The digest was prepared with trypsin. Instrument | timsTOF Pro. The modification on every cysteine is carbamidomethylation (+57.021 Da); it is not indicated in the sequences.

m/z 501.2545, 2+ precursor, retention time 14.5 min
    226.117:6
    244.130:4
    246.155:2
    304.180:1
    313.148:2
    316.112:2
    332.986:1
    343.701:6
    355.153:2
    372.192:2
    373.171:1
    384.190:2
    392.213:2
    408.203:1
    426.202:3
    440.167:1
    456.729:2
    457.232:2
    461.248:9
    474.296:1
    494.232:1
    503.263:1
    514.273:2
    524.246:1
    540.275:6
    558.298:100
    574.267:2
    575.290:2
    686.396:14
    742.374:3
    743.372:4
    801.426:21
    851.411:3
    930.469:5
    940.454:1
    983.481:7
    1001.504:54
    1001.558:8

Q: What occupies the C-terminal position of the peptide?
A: Arginine, written R.

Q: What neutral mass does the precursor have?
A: A neutral mass of 1000.494 Da follows from (m/z − 1.00728) × 2.

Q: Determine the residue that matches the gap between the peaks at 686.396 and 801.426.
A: The gap equals 115.030 and corresponds to aspartate (D), which has a residue mass of 115.027.

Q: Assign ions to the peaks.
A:
mz,ion
246.155,y2 +AR
461.248,y5 +GTG
558.298,y6 +P
686.396,y7 +K
343.701,y7 2+
801.426,y8 +D
930.469,y9 +E
316.112,b3 +AED
392.213,y8-H2O 2+
456.729,y9-H2O 2+
426.202,b4-H2O
1001.504,parent
244.130,internal-DK
373.171,internal-EDK
384.190,internal-PGTGA

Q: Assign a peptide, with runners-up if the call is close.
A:
* AEDKPGTGAR (99%)

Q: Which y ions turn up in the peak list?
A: y2, y5, y6, y7, y8 and y9.